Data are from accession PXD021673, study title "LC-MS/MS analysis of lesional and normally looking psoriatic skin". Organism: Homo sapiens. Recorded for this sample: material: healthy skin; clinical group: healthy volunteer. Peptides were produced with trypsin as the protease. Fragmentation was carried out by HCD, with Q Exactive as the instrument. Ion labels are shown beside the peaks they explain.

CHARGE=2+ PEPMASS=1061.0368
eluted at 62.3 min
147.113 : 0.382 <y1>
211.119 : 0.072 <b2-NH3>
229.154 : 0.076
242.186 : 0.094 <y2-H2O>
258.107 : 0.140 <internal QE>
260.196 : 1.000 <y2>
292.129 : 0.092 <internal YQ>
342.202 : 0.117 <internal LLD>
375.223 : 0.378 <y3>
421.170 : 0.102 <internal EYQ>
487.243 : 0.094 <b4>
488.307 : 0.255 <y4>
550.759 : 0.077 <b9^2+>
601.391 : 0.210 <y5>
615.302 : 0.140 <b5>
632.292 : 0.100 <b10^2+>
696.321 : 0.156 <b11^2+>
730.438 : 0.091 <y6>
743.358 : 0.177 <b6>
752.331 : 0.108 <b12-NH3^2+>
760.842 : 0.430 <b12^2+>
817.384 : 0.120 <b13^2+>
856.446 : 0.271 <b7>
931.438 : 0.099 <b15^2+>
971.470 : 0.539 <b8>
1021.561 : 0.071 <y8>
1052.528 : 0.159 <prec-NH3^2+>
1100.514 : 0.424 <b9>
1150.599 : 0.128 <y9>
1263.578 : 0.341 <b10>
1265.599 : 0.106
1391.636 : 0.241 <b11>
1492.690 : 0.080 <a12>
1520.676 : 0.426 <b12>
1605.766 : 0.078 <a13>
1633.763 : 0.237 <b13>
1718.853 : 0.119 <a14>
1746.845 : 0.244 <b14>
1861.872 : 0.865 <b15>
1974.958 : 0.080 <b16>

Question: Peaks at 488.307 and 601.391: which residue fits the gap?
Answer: The difference is 113.084, which corresponds to leucine or isoleucine (L/I), residue mass 113.084.

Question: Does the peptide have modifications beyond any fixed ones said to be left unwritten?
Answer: No.

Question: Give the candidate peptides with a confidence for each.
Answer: ARMQQQLDEYQELLDIK (0.99)

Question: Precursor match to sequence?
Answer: The theoretical value, m/z 1061.0359, yields a relative error of +0.9 ppm.

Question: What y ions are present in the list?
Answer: y1, y2, y3, y4, y5, y6, y8 and y9.

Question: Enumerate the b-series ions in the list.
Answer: b4, b5, b6, b7, b8, b9, b10, b11, b12, b13, b14, b15 and b16.

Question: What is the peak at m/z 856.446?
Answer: That's b7 at m/z 856.446, in other words the first 7 residues (ARMQQQL), charge 1+.